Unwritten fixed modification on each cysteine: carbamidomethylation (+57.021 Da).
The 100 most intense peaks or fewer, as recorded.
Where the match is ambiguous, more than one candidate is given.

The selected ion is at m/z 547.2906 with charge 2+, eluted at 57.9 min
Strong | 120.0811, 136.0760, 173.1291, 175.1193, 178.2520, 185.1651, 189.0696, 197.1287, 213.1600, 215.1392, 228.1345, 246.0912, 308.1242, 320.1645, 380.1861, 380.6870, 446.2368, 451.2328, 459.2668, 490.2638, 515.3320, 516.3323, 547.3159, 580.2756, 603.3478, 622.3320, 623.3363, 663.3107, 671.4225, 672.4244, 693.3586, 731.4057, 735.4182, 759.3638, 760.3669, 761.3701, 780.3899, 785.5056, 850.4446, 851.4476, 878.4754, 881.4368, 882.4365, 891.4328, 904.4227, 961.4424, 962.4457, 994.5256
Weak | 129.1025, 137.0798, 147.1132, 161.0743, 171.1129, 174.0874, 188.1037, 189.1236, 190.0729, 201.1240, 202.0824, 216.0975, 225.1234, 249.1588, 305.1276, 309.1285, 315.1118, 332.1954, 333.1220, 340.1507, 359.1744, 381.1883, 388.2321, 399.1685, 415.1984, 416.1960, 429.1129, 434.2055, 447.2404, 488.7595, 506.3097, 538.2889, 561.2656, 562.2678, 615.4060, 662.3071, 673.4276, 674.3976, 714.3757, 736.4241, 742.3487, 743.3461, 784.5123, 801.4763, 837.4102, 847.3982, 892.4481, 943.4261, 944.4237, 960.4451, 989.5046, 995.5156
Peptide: ELDLYANVR at M+1 [0.90]
Molecular formula: C48H77N13O16
Calculated monoisotopic mass: 1091.5611 Da
Share of listed intensity explained: 19%
Measured neutral mass: 1092.567 Da (M+1 peak)
Interpreted peaks: 136.0760 imm Y, 137.0798 imm Y isotope, 175.1193 y1, 215.1392 a2, 225.1234 b2-H2O, 340.1507 b3-H2O, 388.2321 y3, 459.2668 y4, 622.3320 y5, 623.3363 y5 isotope, 735.4182 y6, 736.4241 y6 isotope, 850.4446 y7, 851.4476 y7 isotope

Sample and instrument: The biological source of the sample is Moorella thermoacetica ATCC 39073. The protease used was trypsin. How were the spectra acquired? On Orbitrap Fusion Lumos, using HCD.